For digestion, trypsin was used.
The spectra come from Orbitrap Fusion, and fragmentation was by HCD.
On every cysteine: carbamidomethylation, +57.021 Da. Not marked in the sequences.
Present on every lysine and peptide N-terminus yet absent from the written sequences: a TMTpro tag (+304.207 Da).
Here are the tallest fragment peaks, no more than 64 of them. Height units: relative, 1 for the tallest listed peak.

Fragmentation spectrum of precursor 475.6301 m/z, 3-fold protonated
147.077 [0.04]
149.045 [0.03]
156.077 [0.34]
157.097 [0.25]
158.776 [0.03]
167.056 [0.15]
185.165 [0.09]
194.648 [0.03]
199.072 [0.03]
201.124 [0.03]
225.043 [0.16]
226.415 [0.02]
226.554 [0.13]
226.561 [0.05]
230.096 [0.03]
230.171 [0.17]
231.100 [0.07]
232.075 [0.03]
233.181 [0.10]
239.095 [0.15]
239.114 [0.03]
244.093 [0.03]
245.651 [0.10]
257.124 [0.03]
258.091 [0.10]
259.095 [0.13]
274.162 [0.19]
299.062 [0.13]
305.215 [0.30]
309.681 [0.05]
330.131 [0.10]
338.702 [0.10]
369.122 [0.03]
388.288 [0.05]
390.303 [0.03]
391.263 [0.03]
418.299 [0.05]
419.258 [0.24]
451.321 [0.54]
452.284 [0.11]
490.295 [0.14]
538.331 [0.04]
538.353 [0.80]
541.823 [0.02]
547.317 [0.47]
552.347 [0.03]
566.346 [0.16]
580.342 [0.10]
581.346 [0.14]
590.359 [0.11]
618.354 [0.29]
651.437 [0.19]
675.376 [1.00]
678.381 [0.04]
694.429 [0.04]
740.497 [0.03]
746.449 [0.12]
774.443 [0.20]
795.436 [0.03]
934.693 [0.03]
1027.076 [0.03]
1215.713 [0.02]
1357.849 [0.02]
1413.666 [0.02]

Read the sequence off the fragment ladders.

The neutral mass of the precursor (m/z 475.6301, 3+) is 1423.868 Da.

y ions in order from the C-terminus, measured from water plus a proton (19.018):
y1 451.321: +432.303 = K(+304.21)
y2 538.353: +87.032 = S
y3 651.437: +113.084 = L/I
Remaining mass between the last y ion and MH+: 773.44 = a stretch that the mass alone does not identify

b ions: N-terminus first, starting mass one proton (1.007):
b1 419.258: +418.251 = N with the terminal +304.21
b2 490.295: +71.037 = A
b3 547.317: +57.022 = G
b4 618.354: +71.037 = A
b5 675.376: +57.022 = G
b6 774.443: +99.067 = V
The whole peptide (MH+ - H2O) lies 632.42 above the last b ion, matching a stretch that the mass alone does not identify

Answer: the peptide is NAGAGVISK, with calculated mass 1423.864 Da. Telling L from I takes more than these masses.

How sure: very strong
Fragment annotation: 451.321 y1 | 538.353 y2 | 651.437 y3 | 419.258 b1 | 490.295 b2 | 547.317 b3 | 618.354 b4 | 675.376 b5 | 774.443 b6 | 391.263 a1 | 590.359 a4 | 746.449 a6 | 157.097 internal GV | 201.124 internal IS | 257.124 internal AGAG | 305.215 tag ion